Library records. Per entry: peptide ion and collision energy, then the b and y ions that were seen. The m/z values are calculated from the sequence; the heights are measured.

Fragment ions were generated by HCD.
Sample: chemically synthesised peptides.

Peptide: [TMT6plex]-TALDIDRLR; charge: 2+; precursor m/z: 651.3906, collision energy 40
175.119:82.0 y1
288.203:37.0 y2
331.218:30.0 b1
402.255:23.0 b2
444.304:38.0 y3
507.793:13.0 b7++
515.339:15.0 b3
564.335:13.0 b8++
630.366:100.0 b4
672.415:12.0 y5
743.450:10.0 b5
858.477:29.0 b6
971.563:5.0 y8

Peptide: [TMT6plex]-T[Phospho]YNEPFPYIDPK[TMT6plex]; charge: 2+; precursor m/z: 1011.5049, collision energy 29
376.276:3.0 y1
411.184:6.0 b1
473.328:100.0 y2
574.248:1.0 b2
588.355:6.0 y3
688.290:3.0 b3
701.440:1.0 y4
817.333:13.0 b4
961.556:7.0 y6
1061.454:5.0 b6
1205.677:9.0 y8
1334.719:1.0 y9
1434.654:3.0 b9
1448.762:1.0 y10
1549.681:17.0 b10
1611.826:2.0 y11

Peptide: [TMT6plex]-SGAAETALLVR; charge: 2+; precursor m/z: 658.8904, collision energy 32
175.119:100.0 y1
274.187:6.0 y2
317.202:30.0 b1
374.224:10.0 b2
387.271:7.0 y3
445.261:19.0 b3
500.355:5.0 y4
516.298:12.0 b4
571.393:7.0 y5
645.341:30.0 b5
672.440:33.0 y6
746.388:13.0 b6
801.483:7.0 y7
817.425:52.0 b7
872.520:14.0 y8
930.509:49.0 b8
943.557:5.0 y9
1000.579:19.0 y10
1043.593:27.0 b9
1142.662:13.0 b10

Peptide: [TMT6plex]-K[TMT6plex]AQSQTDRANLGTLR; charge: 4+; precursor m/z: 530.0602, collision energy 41
175.119:100.0 y1
288.203:7.0 y2
294.218:16.0 b1++
329.736:14.0 b2++
389.251:7.0 y3
393.766:29.0 b3++
437.282:19.0 b4++
446.272:43.0 y4
450.772:53.0 y8++
458.602:15.0 b8+++
482.281:2.0 b9+++
501.311:29.0 b5++
520.295:26.0 b10+++
551.835:13.0 b6++
557.990:5.0 b11+++
558.810:6.0 y10++
559.356:19.0 y5
576.997:29.0 b12+++
587.428:2.0 b1
609.348:47.0 b7++
610.679:21.0 b13+++
622.839:5.0 y11++
648.374:18.0 b14+++
666.355:15.0 y12++
673.399:17.0 y6
730.384:3.0 y13++
744.436:23.0 y7
765.903:11.0 y14++
779.939:2.0 b10++
836.481:2.0 b11++
864.992:6.0 b12++
915.515:3.0 b13++

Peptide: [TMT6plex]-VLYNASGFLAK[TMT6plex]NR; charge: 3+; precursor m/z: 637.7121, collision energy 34
175.119:21.0 y1
289.162:3.0 y2
329.239:38.0 b1
359.232:4.0 y4++
415.774:6.0 y5++
442.323:31.0 b2
489.308:4.0 y6++
517.819:6.0 y7++
561.335:8.0 y8++
596.854:8.0 y9++
605.386:24.0 b3
646.420:4.0 y3
653.875:16.0 y10++
717.457:11.0 y4
719.429:26.0 b4
735.407:27.0 y11++
790.466:15.0 b5
791.949:44.0 y12++
811.987:7.0 b11++
830.541:10.0 y5
869.009:23.0 b12++
877.498:100.0 b6
934.520:26.0 b7
977.609:5.0 y6
1034.631:13.0 y7
1081.588:12.0 b8
1121.663:15.0 y8
1192.700:9.0 y9
1194.672:3.0 b9
1265.709:2.0 b10
1306.743:15.0 y10
1469.806:9.0 y11
1582.890:3.0 y12

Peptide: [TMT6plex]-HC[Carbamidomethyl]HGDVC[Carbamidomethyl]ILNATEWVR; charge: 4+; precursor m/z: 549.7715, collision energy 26
175.119:7.0 y1
274.187:3.0 y2
332.663:2.0 b3++
345.682:4.0 y5++
361.174:2.0 b4++
365.827:7.0 b7+++
367.229:2.0 b1
403.522:1.0 b8+++
418.687:6.0 b5++
438.222:4.0 y7++
441.216:2.0 b9+++
460.267:20.0 y3
468.221:19.0 b6++
479.231:2.0 b10+++
494.764:1.0 y8++
502.910:12.0 b11+++
527.260:1.0 b2
548.237:100.0 b7++
589.309:29.0 y4
604.779:82.0 b8++
661.321:21.0 b9++
690.357:32.0 y5
718.342:21.0 b10++
753.861:10.0 b11++
761.394:19.0 y6
836.367:2.0 b5
875.437:45.0 y7
935.435:2.0 b6
988.521:4.0 y8

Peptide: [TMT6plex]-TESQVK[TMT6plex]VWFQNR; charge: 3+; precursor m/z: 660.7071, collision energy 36
175.119:62.0 y1
289.162:9.0 y2
331.218:17.0 b1
417.220:11.0 y3
460.260:27.0 b2
547.292:15.0 b3
564.289:22.0 y4
566.342:100.0 b6++
603.851:17.0 y7++
615.877:89.0 b7++
653.385:11.0 y8++
675.351:32.0 b4
708.916:58.0 b8++
717.414:9.0 y9++
750.368:44.0 y5
760.930:36.0 y10++
774.419:18.0 b5
782.450:33.0 b9++
825.452:30.0 y11++
846.480:24.0 b10++
849.437:34.0 y6
903.501:70.0 b11++
1131.677:3.0 b6
1206.694:10.0 y7
1305.763:3.0 y8
1649.896:7.0 y11

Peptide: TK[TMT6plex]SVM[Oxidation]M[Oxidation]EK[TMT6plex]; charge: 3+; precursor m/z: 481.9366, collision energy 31
273.676:8.0 b3++
323.210:1.0 b4++
326.681:18.0 y3++
376.276:76.0 y1
396.728:7.0 b5++
400.198:89.0 y4++
449.732:14.0 y5++
459.313:71.0 b2
470.246:3.0 b6++
493.248:2.0 y6++
505.318:80.0 y2
546.345:100.0 b3
645.413:76.0 b4
652.354:59.0 y3
792.449:8.0 b5
799.389:37.0 y4

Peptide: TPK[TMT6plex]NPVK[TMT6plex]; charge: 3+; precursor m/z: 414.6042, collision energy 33
199.108:6.0 b2
278.686:16.0 b3++
286.702:41.0 y3++
335.708:24.0 b4++
376.276:100.0 y1
475.344:52.0 y2
522.352:28.0 y5++
556.366:10.0 b3
570.879:5.0 y6++
572.397:78.0 y3
670.409:23.0 b4
686.440:7.0 y4

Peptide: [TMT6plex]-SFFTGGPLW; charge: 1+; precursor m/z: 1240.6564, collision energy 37
205.097:4.0 y1
317.202:71.0 b1
318.181:5.0 y2
415.234:6.0 y3
464.271:100.0 b2
472.255:3.0 y4
611.339:88.0 b3
630.325:1.0 y6
712.387:53.0 b4
769.408:60.0 b5
826.430:85.0 b6
923.482:13.0 b7
1036.567:10.0 b8

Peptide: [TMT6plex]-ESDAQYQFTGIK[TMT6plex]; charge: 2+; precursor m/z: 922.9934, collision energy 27
359.213:30.0 b1
376.276:66.0 y1
446.245:10.0 b2
489.360:8.0 y2
546.381:36.0 y3
561.272:100.0 b3
632.309:17.0 b4
647.429:26.0 y4
760.367:34.0 b5
794.497:29.0 y5
1051.489:27.0 b7
1085.619:22.0 y7
1198.558:14.0 b8
1213.678:10.0 y8
1284.715:45.0 y9
1299.605:10.0 b9
1356.627:6.0 b10
1399.742:4.0 y10
1469.711:13.0 b11
1486.774:8.0 y11

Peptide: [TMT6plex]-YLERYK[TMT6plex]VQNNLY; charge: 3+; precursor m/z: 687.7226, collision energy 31
182.081:22.2 y1
295.165:13.9 y2
393.234:13.9 b1
396.234:13.9 b4++
506.318:11.1 b2
635.360:25.0 b3
656.395:11.1 b6++
705.929:13.9 b7++
713.904:27.8 y9++
769.958:16.7 b8++
778.425:8.3 y10++
791.461:2.8 b4
826.980:27.8 b9++
834.967:22.2 y11++
884.001:100.0 b10++
940.543:11.1 b11++
954.525:75.0 b5
1107.636:2.8 y7
1270.699:5.6 y8

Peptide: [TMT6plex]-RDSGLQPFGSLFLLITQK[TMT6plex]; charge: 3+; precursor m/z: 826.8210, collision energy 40
376.276:100.0 y1
379.722:6.0 b5++
443.751:40.0 b6++
492.277:16.0 b7++
501.298:7.0 b2
504.334:36.0 y2
565.811:16.0 b8++
594.322:27.0 b9++
605.382:80.0 y3
637.838:77.0 b10++
694.380:58.0 b11++
718.466:52.0 y4
758.436:11.0 b5
767.914:43.0 b12++
824.456:9.0 b13++
831.550:28.0 y5
886.494:45.0 b6
944.634:9.0 y6
1091.703:13.0 y7
1274.669:11.0 b10
1387.753:6.0 b11

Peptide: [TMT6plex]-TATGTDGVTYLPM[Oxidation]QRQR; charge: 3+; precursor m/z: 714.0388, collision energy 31
175.119:6.2 y1
661.372:100.0 b5
682.859:25.0 y11++
776.399:18.8 b6
833.420:6.2 b7
932.489:6.2 b8